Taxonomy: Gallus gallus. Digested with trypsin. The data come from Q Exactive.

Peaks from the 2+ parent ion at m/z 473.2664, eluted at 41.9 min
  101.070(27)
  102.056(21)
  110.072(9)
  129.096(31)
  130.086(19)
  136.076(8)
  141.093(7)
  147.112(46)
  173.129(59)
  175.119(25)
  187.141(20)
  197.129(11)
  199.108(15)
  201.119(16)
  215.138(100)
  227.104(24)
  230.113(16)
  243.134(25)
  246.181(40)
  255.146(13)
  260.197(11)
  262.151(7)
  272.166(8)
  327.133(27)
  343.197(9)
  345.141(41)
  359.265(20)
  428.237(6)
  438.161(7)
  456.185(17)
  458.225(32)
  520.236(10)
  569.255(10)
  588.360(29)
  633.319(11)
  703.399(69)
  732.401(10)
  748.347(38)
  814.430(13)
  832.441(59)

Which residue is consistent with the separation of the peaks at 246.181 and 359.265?
gap=113.084; residue=leucine or isoleucine (L/I); residue mass=113.084

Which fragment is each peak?
101.07 [immonium Q]; 102.06 [immonium E]; 130.09 [y_1-17]; 147.11 [y_1]; 215.14 [a_2]; 230.11 [int TQ]; 243.13 [b_2]; 246.18 [y_2]; 327.13 [int DTQ-18]; 343.20 [y_6-18^2]; 345.14 [int DTQ]; 359.27 [y_3]; 458.23 [int DTQL]; 569.26 [b_5-18]; 703.40 [y_6]; 814.43 [y_7-18]; 832.44 [y_7]

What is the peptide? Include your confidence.
LEDTQLVK
Match confidence: 98%
Competing matches: none close

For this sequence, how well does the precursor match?
A theoretical m/z of 473.2662 puts the error at +0.4 ppm.

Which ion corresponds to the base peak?
The peak at m/z 215.138 belongs to a_2, i.e. the first 2 residues (LE), charge 1+, minus CO.

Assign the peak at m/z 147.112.
m/z 147.112: y_1, the last residue (K), charge 1+.